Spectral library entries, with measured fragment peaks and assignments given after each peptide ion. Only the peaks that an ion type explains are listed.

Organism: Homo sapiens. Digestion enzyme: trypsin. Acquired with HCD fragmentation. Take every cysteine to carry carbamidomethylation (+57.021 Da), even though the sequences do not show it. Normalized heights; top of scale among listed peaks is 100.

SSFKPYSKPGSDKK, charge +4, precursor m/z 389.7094
1009.5375, 2% [y9] / 846.4700, 5% [y8] / 759.4345, 1% [y7] / 710.3474, 1% [b6] / 631.3420, 16% [y6] /
617.8429, 3% [y11++] / 613.3305, 3% [y6-H2O] / 553.7964, 28% [y10++] / 544.7922, 6% [y10-H2O++] / 536.2845, 1% [internal FKPY] /
534.2919, 3% [y5] / 505.2697, 3% [y9++] / 490.5996, 7% [y13+++ isotope] / 490.2649, 6% [y13+++] / 485.2358, 5% [internal PGSDK] /
476.2517, 5% [internal KPYS] / 461.2548, 3% [y12+++] / 412.2314, 2% [y11+++] / 369.5327, 3% [y10+++] / 357.1407, 5% [internal PGSD] /
348.1553, 4% [internal PYS] / 316.1745, 7% [y6++] / 307.1696, 2% [y6-H2O++] / 275.2082, 13% [y2] / 257.1982, 2% [y2-H2O] /
175.0717, 7% [b2] / 147.1130, 8% [y1] / 147.0767, 18% [a2] / 136.0760, 7% [imm(Y)] / 130.0867, 6% [y1-NH3] /
129.1026, 100% [y1-H2O] / 120.0812, 10% [imm(F)] / 101.1078, 2% [imm(K)]
Chance of being right: 99%

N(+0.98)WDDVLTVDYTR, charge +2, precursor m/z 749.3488
1196.5831, 46% [y10] / 1081.5553, 25% [y9] / 1063.5515, 2% [y9-H2O] / 966.5286, 17% [y8] / 944.4318, 2% [b8] /
926.4361, 3% [b8-H2O] / 867.4583, 100% [y7] / 849.4415, 3% [y7-H2O] / 845.3682, 6% [b7] / 754.3755, 71% [y6] /
744.3273, 9% [b6] / 740.8455, 8% [p-H2O++ isotope] / 740.3454, 5% [p-H2O++] / 653.3289, 24% [y5] / 631.2363, 31% [b5] /
614.2169, 3% [b5-NH3] / 613.2289, 2% [b5-H2O] / 603.2443, 15% [a5] / 554.2574, 31% [y4] / 532.1699, 33% [b4] /
514.1591, 2% [b4-H2O] / 443.2148, 2% [internal DDVL] / 439.2283, 10% [y3] / 417.1411, 17% [b3] / 399.1304, 3% [b3-H2O] /
330.1307, 3% [internal DDV] / 302.1131, 37% [b2] / 284.1044, 11% [b2-H2O] / 276.1663, 2% [y2] / 274.1187, 33% [a2] /
259.1432, 1% [y2-NH3] / 201.1233, 2% [internal TV] / 175.1192, 3% [y1] / 173.1285, 1% [internal TV-CO] / 159.0921, 5% [imm(W)]
Chance of being right: 99%